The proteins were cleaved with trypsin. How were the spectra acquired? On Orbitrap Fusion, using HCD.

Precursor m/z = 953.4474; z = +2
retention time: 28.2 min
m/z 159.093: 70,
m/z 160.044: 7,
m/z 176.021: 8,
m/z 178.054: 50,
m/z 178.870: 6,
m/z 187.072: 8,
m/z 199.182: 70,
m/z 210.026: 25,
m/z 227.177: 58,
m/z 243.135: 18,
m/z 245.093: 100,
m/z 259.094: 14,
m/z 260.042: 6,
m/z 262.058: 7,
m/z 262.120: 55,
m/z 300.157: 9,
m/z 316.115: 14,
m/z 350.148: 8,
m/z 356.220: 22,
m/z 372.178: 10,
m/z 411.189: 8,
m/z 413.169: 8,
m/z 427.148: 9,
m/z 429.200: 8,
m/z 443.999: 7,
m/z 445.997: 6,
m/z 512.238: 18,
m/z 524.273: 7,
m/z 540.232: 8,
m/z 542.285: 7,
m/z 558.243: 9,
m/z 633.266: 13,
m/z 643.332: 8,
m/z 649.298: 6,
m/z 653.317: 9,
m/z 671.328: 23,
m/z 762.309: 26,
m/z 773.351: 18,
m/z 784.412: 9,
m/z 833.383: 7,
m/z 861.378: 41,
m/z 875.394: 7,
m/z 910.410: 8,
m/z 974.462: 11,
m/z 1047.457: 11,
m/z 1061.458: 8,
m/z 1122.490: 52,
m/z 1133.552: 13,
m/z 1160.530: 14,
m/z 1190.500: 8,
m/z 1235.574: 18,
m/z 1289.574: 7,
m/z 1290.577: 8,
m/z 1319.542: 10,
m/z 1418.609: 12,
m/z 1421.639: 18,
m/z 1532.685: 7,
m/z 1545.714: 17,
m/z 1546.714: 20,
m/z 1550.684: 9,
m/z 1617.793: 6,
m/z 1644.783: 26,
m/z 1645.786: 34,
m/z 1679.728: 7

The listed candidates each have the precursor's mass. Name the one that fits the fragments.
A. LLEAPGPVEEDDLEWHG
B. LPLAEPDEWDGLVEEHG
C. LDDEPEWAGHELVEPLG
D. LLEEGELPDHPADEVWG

The peptide is LLEEGELPDHPADEVWG (D). Per candidate, the matched b and y ions number 4 for A, 0 for B, 0 for C and 16 for D.

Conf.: confident
Assignments:
ion	m/z
y2 +WG	262.120
y7	773.351
y8 +H	910.410
y10 +PD	1122.490
y11 +L	1235.574
y13 +GE	1421.639
y14 +E	1550.684
y15 +E	1679.728
b2 +LL	227.177
b3 +E	356.220
b5 +EG	542.285
b6 +E	671.328
b7 +L	784.412
b10 +PDH	1133.552
b14	1545.714
b15 +V	1644.783
y14-18	1532.685
b5-18	524.273
b6-18	653.317
a2	199.182
a6	643.332
int EG	187.072
int LE	243.135
int EE	259.094
int GEL	300.157
int EEG	316.115
int PDH	350.148
int LEE	372.178
int PADE	413.169
int LEEG	429.200
int PADEV	512.238
int PDHPAD	633.266
immonium W	159.093
b14 M+1	1546.714
b15 M+1	1645.786